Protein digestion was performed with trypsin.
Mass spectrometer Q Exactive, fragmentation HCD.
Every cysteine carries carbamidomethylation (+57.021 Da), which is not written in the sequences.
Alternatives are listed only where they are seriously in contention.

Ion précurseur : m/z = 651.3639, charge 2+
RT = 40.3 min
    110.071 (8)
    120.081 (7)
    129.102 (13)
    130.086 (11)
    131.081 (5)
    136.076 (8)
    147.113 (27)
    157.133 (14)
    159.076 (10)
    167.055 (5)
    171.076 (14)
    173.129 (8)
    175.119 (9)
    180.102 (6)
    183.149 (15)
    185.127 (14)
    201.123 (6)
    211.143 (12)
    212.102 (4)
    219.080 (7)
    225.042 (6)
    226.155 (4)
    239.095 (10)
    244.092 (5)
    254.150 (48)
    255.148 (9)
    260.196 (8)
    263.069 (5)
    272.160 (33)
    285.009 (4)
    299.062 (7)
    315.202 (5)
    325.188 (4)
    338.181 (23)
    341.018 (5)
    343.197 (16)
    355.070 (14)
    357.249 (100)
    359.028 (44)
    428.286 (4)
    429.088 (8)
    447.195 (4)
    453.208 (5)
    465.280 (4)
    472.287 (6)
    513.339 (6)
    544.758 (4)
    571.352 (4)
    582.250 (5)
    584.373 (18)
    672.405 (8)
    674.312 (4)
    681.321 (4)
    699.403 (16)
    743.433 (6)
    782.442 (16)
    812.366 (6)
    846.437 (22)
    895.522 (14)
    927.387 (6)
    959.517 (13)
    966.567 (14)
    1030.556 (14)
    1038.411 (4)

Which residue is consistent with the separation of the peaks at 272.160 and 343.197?
The residue mass of alanine (A) is 71.037, which matches the gap of 71.037.

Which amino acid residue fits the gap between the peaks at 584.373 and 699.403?
The gap equals 115.030 and corresponds to aspartate (D), which has a residue mass of 115.027.

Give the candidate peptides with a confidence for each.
{"ASLALM[+15.9949]DAGVPIK": "99%"}

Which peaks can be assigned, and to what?
357.249 [y3]; 254.150 [b3-H2O]; 272.160 [b3]; 147.113 [y1]; 846.437 [y8]; 584.373 [y6]; 699.403 [y7]; 343.197 [b4]; 782.442 [y8-CH4SO]; 183.149 [internal PI-CO]; 895.522 [y9-CH4SO]; 185.127 [internal LA]; 1030.556 [y10]; 157.133 [internal LA-CO]; 959.517 [y9]; 129.102 [y1-H2O]; 211.143 [internal PI]; 130.086 [y1-NH3]; 159.076 [b2]; 260.196 [y2]; 173.129 [internal SL-CO]; 513.339 [y5]; 201.123 [internal SL]; 244.092 [internal DAG]; 131.081 [a2]; 263.069 [internal M[+15.9949]D]; 315.202 [a4]; 325.188 [b4-H2O]

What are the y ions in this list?
y1, y2, y3, y5, y6, y7, y8, y9 and y10.